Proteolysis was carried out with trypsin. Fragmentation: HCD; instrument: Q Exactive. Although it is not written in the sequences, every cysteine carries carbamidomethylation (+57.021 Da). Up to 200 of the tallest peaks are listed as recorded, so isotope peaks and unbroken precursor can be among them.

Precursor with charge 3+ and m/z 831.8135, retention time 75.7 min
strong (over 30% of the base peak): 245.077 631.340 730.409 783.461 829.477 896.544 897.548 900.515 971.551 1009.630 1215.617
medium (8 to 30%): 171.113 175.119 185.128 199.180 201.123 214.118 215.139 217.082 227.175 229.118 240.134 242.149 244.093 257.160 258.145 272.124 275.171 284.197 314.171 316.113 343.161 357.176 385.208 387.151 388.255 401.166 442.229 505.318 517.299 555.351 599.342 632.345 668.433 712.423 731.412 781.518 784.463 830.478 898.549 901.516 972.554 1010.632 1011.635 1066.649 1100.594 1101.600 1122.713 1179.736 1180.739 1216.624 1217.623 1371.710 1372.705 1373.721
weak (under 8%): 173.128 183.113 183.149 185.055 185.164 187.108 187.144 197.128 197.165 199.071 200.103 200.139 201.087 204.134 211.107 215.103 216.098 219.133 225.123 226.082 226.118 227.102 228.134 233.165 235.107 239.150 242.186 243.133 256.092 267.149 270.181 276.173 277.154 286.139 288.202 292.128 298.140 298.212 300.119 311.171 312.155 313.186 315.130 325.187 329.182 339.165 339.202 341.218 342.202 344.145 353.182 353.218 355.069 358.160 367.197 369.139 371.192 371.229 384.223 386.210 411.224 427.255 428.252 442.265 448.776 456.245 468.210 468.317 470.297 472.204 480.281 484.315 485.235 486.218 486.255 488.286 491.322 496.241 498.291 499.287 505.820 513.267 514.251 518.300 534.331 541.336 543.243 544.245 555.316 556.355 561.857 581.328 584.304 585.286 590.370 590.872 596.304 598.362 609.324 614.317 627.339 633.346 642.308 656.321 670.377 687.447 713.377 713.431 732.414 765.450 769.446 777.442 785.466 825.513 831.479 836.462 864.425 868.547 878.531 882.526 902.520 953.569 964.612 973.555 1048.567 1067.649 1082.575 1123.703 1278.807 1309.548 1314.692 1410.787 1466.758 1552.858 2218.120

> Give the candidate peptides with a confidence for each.
IDLKELAIILGVDEAAVVNELQK 99%

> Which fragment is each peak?
171.11 int LG | 185.13 int LA | 187.11 int VD-CO | 199.18 int II-CO | 201.09 int EA | 201.12 a2 | 211.11 b2-H2O | 214.12 int VN | 215.10 int VD | 215.14 int EL-CO | 216.10 int NE-CO | 217.08 int DE-CO | 225.12 int EL-H2O | 226.08 int NE-H2O | 227.18 int II | 229.12 b2 | 242.15 int LQ | 242.19 int LK | 243.13 int EL | 244.09 int NE | 245.08 int DE | 257.16 y2-H2O | 258.15 y2-NH3 | 270.18 int LGV | 272.12 int GVD | 275.17 y2 | 276.17 y2 iso1 | 284.20 int ILG | 298.21 int LAI | 313.19 int VVN | 314.17 int ELA | 316.11 int DEA | 339.17 int NEL-H2O | 341.22 int AAVV | 342.20 b3 | 343.16 int VNE | 344.15 int VDE | 353.18 int ELQ-H2O | 357.18 int NEL | 371.19 int ELQ | 371.23 y3-NH3 | 384.22 int AVVN | 385.21 int LGVD | 386.21 int LGVD iso1 | 387.15 int DEAA | 388.26 y3 | 401.17 int GVDE | 427.26 int ELAI | 442.23 int VVNE | 442.27 int KELA | 448.78 b8^2 | 456.25 int VNEL | 470.30 b4 | 484.32 int LKEL | 485.24 int NELQ | 486.26 int DLKE | 499.29 y4-H2O | 505.32 b9^2 | 505.82 b9^2 iso1 | 517.30 y4 | 518.30 y4 iso1 | 561.86 b10^2 | 581.33 b5-H2O | 590.37 b11^2 | 590.87 b11^2 iso1 | 599.34 b5 | 614.32 y5-NH3 | 631.34 y5 | 632.35 y5 iso1 | 633.35 y5 iso2 | 712.42 b6 | 713.38 y6-NH3 | 713.43 b6 iso1 | 730.41 y6 | 731.41 y6 iso1 | 732.41 y6 iso2 | 765.45 b7-H2O | 783.46 b7 | 784.46 b7 iso1 | 785.47 b7 iso2 | 829.48 y7 | 830.48 y7 iso1 | 831.48 y7 iso2 | 868.55 a8 | 878.53 b8-H2O | 896.54 b8 | 897.55 b8 iso1 | 898.55 b8 iso2 | 900.52 y8 | 901.52 y8 iso1 | 902.52 y8 iso2 | 971.55 y9 | 972.55 y9 iso1 | 973.56 y9 iso2 | 1009.63 b9 | 1010.63 b9 iso1 | 1011.64 b9 iso2 | 1082.58 y10-H2O | 1100.59 y10 | 1101.60 y10 iso1 | 1122.71 b10 | 1179.74 b11 | 1180.74 b11 iso1 | 1215.62 y11 | 1216.62 y11 iso1 | 1217.62 y11 iso2 | 1278.81 b12 | 1314.69 y12 | 1371.71 y13 | 1372.71 y13 iso1

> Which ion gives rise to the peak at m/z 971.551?
Ion y9 is the peak at m/z 971.551: the last 9 residues (AAVVNELQK), charge 1+.

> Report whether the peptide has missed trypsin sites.
Uncut after K4; total 1.

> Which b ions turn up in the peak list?
b2, b3, b4, b5, b6, b7, b8, b9, b10, b11 and b12.